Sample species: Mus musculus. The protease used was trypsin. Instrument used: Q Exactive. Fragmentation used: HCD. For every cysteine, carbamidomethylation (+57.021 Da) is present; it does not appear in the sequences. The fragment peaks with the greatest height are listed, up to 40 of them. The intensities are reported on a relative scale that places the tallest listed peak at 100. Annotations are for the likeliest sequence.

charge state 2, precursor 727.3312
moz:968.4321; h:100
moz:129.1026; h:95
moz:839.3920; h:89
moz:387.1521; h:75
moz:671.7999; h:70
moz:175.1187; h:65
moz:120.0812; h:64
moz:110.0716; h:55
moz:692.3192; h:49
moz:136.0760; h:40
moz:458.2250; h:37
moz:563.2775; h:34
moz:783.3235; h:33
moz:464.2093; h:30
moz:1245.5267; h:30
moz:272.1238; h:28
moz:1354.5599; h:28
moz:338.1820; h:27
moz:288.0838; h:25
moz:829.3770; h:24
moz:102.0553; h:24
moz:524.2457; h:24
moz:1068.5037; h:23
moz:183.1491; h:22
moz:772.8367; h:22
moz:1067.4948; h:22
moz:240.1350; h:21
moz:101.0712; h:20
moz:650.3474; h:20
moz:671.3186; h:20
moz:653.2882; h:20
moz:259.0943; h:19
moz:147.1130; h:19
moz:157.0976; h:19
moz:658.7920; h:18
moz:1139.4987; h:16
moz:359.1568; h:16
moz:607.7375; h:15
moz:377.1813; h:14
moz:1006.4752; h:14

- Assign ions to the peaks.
  102.0553 = E immonium, 120.0812 = F immonium, 129.1026 = a2, 157.0976 = b2, 175.1187 = y1, 272.1238 = b3, 288.0838 = int. GDD, 359.1568 = a4, 377.1813 = y3, 387.1521 = b4, 464.2093 = y4, 563.2775 = y5, 692.3192 = y6, 839.3920 = y7, 968.4321 = y8, 1067.4948 = y9, 1068.5037 = y9 isotope, 1354.5599 = y12

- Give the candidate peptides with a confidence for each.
  VGDDVEFEVSSDR (99%)

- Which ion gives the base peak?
  At m/z 968.4321: y8, corresponding to the last 8 residues (EFEVSSDR), charge 1+.

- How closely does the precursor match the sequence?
  Error +7.5 ppm vs. calculated m/z 727.3257.

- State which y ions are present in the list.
  y1, y3, y4, y5, y6, y7, y8, y9 and y12.